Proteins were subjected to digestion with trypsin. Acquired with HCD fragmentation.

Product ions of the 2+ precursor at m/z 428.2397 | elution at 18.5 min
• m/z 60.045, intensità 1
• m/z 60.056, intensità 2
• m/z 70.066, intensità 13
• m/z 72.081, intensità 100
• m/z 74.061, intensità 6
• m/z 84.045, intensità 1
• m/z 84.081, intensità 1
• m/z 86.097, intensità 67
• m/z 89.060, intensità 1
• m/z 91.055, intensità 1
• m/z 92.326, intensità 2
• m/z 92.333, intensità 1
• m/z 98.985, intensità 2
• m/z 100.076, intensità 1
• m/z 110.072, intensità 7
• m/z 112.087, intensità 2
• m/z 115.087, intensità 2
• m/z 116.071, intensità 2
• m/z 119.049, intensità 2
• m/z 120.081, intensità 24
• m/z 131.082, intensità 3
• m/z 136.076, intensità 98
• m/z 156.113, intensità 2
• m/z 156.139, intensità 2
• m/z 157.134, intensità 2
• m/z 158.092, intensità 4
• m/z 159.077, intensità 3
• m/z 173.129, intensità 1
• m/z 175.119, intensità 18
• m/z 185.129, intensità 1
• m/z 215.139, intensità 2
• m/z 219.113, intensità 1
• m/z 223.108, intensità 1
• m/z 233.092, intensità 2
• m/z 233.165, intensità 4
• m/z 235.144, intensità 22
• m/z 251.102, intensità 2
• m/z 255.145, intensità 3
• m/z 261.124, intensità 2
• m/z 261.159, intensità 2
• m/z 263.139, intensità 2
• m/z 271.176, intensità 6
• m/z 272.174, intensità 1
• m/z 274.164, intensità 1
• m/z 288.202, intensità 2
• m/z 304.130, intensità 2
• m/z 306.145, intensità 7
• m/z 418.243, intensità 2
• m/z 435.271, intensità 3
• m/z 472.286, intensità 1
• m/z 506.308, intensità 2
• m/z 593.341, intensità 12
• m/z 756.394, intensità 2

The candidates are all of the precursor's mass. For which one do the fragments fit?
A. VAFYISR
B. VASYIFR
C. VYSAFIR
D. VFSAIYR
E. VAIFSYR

Answer: C
In terms of matched b and y ions, the counts are 2 for A, 3 for B, 6 for C, 2 for D and 2 for E.

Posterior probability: 0.99
Marked peaks: 72.081 is immonium V | 136.076 is immonium Y | 86.097 is immonium L/I | 120.081 is immonium F | 235.144 is a2 | 175.119 is y1 | 593.341 is y5 | 306.145 is internal SAF | 271.176 is y2-NH3 | 158.092 is y1-NH3 | 233.165 is internal FI-CO | 131.082 is internal SA-CO | 435.271 is y3 | 159.077 is internal SA | 263.139 is b2 | 418.243 is y3-NH3 | 112.087 is immonium R-NH3 | 506.308 is y4 | 261.159 is internal FI | 288.202 is y2 | 233.092 is internal YS-H2O | 251.102 is internal YS | 223.108 is internal YS-CO | 60.045 is immonium S | 219.113 is internal AF